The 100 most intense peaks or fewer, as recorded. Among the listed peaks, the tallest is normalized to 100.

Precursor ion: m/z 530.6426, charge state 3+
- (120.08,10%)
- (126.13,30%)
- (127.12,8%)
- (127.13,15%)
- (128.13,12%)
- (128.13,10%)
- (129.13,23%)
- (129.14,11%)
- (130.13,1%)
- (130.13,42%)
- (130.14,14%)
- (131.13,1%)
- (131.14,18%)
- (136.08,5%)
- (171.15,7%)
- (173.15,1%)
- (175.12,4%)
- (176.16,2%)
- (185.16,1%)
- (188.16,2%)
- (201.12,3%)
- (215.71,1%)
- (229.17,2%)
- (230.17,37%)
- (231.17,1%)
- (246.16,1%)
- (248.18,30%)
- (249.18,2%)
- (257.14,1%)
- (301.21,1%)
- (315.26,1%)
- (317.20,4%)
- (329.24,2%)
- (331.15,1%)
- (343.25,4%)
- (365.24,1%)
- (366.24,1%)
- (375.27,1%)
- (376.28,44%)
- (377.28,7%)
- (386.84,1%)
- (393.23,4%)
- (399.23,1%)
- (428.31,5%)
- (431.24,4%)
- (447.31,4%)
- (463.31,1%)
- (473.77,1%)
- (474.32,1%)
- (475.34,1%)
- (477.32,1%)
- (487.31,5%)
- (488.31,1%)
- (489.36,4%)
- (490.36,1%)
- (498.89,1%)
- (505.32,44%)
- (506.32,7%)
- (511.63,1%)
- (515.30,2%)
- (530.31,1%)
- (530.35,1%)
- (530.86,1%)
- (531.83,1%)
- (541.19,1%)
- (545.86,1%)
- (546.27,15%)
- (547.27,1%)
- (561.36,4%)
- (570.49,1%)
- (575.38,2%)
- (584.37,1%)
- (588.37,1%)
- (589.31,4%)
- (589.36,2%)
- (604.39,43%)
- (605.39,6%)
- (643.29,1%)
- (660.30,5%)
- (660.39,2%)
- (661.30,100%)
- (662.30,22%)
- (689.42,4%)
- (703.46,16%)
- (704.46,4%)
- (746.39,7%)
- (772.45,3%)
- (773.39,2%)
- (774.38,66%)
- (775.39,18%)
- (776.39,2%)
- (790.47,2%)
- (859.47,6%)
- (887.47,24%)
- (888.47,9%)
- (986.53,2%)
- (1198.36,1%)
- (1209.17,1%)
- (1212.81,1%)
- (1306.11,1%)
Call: [+229.1629]-SNDDLLVVEK[+229.1629]
Assignment confidence: very high
Theoretical neutral mass: 1588.9078 Da | Precursor mass error: -1.1 ppm | Share of listed intensity explained: 81% | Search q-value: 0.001 | Specificity: one end was not made by the enzyme | Residues whose order the peaks leave open: none
Ion assignments: y1 376.28, y2 505.32, y3 604.39, y4 703.46, b1 317.20, b2 431.24, b3 546.27, b4 661.30, b5 774.38, b6 887.47, b7 986.53, y2-H2O 487.31, b4-H2O 643.29, a5 746.39, a6 859.47, whole tag 230.17, reporter 126.13, reporter 127.12, reporter 127.13, reporter 128.13, reporter 128.13, reporter 129.13, reporter 129.14, reporter 130.13, reporter 130.13, reporter 130.14, reporter 131.13, reporter 131.14, whole tag iso1 231.17, y1 iso1 377.28, y2-H2O iso1 488.31, y2 iso1 506.32, b3 iso1 547.27, y3 iso1 605.39, b4 iso1 662.30, y4 iso1 704.46, b5 iso1 775.39, b5 iso2 776.39, b6 iso1 888.47

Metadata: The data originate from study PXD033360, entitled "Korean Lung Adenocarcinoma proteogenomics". Taxon: Homo sapiens. Sample details: material: lung tissue; clinical group: never-smoker lung adenocarcinoma without EGFR or ALK alteration; extract: tryptic peptides, high-pH reversed-phase fraction, global proteome; fraction: 3. Proteins were subjected to digestion with trypsin. Note that the data were acquired on Q Exactive with HCD fragmentation.